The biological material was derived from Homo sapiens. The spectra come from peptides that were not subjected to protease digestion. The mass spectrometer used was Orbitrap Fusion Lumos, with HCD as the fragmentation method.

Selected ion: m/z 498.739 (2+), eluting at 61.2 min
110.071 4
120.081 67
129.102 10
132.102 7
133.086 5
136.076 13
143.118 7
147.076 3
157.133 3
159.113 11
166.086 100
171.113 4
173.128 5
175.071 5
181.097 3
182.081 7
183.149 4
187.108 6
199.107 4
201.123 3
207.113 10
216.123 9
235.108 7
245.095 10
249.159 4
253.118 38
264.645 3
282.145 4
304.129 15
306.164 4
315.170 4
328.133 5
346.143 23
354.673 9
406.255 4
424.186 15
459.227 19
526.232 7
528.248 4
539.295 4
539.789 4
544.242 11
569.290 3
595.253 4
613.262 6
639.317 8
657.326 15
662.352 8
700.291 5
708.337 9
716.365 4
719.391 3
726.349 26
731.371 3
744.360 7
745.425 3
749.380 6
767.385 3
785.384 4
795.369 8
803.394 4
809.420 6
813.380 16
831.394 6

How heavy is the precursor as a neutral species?
995.463 Da, which is the difference m/z − 1.00728 multiplied by 2.

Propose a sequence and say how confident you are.
1) IPM(ox)TPTSSF, 0.99

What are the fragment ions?
120.081 immonium F | 147.076 internal SS-CO | 166.086 y1 | 171.113 internal TP-CO | 175.071 internal SS | 181.097 internal TP-H2O | 183.149 a2 | 199.107 internal TP | 235.108 y2-H2O | 245.095 internal PM(ox) | 253.118 y2 | 328.133 internal PM(ox)T-H2O | 346.143 internal PM(ox)T | 459.227 b4 | 544.242 internal PM(ox)TPT | 639.317 b6-H2O | 657.326 b6 | 716.365 a7 | 726.349 b7-H2O | 744.360 b7 | 803.394 a8 | 813.380 b8-H2O | 831.394 b8

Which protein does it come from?
Interferon regulatory factor 2-binding protein 2 (IRF2BP2, Q7Z5L9), residues 389 to 397.

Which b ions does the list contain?
b4, b6, b7 and b8.